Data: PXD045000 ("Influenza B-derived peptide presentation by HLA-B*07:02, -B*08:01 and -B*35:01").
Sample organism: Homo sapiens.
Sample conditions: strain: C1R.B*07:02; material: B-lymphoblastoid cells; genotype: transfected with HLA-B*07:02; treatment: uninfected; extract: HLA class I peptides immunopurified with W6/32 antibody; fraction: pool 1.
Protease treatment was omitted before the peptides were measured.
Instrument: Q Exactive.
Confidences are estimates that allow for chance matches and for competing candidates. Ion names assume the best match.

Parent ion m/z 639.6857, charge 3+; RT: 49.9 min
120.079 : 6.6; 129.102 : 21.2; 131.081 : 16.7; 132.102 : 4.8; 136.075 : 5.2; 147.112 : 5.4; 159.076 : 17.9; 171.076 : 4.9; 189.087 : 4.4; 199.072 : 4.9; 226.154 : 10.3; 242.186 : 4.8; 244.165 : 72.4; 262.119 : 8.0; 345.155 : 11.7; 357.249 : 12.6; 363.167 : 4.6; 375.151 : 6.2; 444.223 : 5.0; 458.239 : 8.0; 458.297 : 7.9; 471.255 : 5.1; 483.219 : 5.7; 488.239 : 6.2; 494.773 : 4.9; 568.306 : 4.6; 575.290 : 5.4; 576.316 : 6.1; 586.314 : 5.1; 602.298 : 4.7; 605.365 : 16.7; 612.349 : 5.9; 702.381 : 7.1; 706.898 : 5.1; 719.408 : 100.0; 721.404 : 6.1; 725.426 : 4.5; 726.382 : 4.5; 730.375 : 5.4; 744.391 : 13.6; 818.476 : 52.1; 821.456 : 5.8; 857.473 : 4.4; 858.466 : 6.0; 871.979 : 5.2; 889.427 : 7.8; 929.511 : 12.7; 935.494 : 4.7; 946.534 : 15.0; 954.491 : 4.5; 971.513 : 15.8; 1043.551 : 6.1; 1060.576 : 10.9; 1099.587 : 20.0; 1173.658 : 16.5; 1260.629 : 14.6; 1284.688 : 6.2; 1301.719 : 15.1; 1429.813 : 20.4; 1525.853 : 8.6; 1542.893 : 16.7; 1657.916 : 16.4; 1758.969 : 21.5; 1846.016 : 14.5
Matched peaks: 147.112 y1+ +K, 244.165 y2+ +P, 357.249 y3+ +L, 458.297 y4+ +T, 605.365 y5+ +F, 719.408 y6+ +N, 818.476 y7+ +V, 946.534 y8+ +Q, 1060.576 y9+ +N, 1173.658 y10+ +L, 1301.719 y11+ +Q, 1429.813 y12+ +K, 1542.893 y13+ +L, 1657.916 y14+ +D, 1758.969 y15+ +T, 1846.016 y16+ +S, 159.076 b2+ +AS, 375.151 b4+ +TD, 488.239 b5+ +L, 744.391 b7+ +KQ, 857.473 b8+ +L, 971.513 b9+ +N, 730.375 b13++, 129.102 y1-H2O+, 226.154 y2-H2O+, 702.381 y6-NH3+, 929.511 y8-NH3+, 1043.551 y9-NH3+, 1284.688 y11-NH3+, 706.898 y12-NH3++, 726.382 b7-H2O+, 954.491 b9-NH3+, 131.081 a2+, 171.076 int(ST-H2O), 189.087 int(ST), 242.186 int(LK), 262.119 int(NF), 345.155 int(NFT-H2O), 363.167 int(NFT), 120.079 imm F
Likeliest peptide: ASTDLKQLNQVNFTLPK
Certainty: high, 99%
PTMs: none | Calculated monoisotopic mass: 1916.0367 Da | Precursor mass error: -0.8 ppm | Intensity explained: 80% | Protein's organism: Homo sapiens | Observed mass: 1916.035 Da | Order taken from the database: none